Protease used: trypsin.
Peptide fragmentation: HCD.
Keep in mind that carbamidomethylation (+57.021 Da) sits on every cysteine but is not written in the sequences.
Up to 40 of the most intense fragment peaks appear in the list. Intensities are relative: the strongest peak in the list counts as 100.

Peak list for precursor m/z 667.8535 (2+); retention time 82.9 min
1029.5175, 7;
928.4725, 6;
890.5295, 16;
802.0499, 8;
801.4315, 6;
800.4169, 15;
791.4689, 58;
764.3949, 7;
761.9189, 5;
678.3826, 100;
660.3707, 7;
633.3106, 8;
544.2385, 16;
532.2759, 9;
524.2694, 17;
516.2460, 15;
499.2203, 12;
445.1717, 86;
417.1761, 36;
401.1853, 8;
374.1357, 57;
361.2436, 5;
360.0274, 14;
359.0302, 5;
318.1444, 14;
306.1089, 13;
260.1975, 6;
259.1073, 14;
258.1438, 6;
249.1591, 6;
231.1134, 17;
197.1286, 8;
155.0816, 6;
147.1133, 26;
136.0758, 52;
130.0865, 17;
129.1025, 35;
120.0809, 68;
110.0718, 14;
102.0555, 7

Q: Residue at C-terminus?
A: Lysine, i.e. K.

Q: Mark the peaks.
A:
| m/z | ion |
|---|---|
| 120.0809 | immonium F |
| 129.1025 | y1-18 |
| 130.0865 | y1-17 |
| 136.0758 | immonium Y |
| 147.1133 | y1 |
| 155.0816 | PG internal |
| 231.1134 | a2 |
| 259.1073 | b2 |
| 260.1975 | y2 |
| 318.1444 | PGY internal |
| 361.2436 | y3 |
| 374.1357 | b3 |
| 417.1761 | a4 |
| 445.1717 | b4 |
| 516.2460 | a5 |
| 532.2759 | PGYTL internal |
| 544.2385 | b5 |
| 660.3707 | y6-18 |
| 678.3826 | y6 |
| 791.4689 | y7 |
| 890.5295 | y8 |

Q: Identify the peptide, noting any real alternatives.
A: [-17.0265]-QFDAVLPGYTLK
Match confidence: 99%
Runners-up: none close

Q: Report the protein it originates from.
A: Histone-lysine N-methyltransferase 2D (KMT2D, O14686), residues 4859 to 4870.

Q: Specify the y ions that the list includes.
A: y1, y2, y3, y6, y7 and y8.